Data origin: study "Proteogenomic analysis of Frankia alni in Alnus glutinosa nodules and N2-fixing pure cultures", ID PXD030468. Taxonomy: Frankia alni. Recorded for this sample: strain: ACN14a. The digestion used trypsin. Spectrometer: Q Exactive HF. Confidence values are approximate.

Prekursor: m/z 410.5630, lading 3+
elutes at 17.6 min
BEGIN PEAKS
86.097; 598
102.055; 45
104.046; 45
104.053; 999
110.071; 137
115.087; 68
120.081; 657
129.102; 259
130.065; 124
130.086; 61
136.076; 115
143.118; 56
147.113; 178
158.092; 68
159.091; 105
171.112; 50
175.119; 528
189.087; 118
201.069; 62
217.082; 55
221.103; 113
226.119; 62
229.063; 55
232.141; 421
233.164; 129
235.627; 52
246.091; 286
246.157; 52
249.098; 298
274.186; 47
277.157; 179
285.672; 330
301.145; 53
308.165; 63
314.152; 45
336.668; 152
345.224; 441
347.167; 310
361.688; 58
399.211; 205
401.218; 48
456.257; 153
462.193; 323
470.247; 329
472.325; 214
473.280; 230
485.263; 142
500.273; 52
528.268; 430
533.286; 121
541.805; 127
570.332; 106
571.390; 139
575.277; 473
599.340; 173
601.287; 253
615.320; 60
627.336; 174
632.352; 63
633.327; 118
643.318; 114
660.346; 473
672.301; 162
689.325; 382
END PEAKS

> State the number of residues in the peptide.
The peptide has 10 residues.

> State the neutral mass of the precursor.
1228.667 Da = 3 × (m/z − 1.00728).

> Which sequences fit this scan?
- FIRENPQAVR (confidence 99%)

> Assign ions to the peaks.
175.119: y1
274.186: y2
345.224: y3
473.280: y4
570.332: y5
285.672: y5^2
485.263: y8^2
541.805: y9^2
660.346: b5
158.092: y1-17
456.257: y4-17
277.157: y5-17^2
533.286: y9-17^2
643.318: b5-17
233.164: a2
632.352: a5
86.097: imm. L/I
102.055: imm. E
120.081: imm. F

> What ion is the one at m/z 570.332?
What appears at m/z 570.332 is y5, namely the last 5 residues (PQAVR), charge 1+.

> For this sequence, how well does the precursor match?
We calculate m/z 410.5632, so the error is -0.4 ppm.

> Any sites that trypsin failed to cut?
1 altogether: after R3.

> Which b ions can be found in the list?
b5.